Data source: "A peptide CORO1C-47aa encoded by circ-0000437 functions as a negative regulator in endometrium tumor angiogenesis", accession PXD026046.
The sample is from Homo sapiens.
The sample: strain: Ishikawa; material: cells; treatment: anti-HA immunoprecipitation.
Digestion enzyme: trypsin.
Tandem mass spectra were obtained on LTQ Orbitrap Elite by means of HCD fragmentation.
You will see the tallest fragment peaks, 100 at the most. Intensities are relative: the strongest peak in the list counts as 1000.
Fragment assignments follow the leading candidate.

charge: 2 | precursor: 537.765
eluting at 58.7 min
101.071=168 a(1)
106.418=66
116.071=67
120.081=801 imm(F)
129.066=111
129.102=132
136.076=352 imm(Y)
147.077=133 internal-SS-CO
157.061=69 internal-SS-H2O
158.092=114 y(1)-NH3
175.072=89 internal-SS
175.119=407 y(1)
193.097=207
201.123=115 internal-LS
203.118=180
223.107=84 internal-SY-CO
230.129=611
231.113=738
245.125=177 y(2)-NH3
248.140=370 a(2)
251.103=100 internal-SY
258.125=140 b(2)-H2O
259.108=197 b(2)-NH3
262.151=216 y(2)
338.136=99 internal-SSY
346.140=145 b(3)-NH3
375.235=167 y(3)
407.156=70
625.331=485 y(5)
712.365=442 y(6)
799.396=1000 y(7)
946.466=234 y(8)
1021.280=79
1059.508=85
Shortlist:
#1 QFSSSYLSR (prob. 0.99)
Calculated mass: 1073.5142 Da; Intensity explained: 72%; Bond coverage: 7 of 8; Neutral mass: 1073.515 Da; Order not shown by the fragments: S5-Y6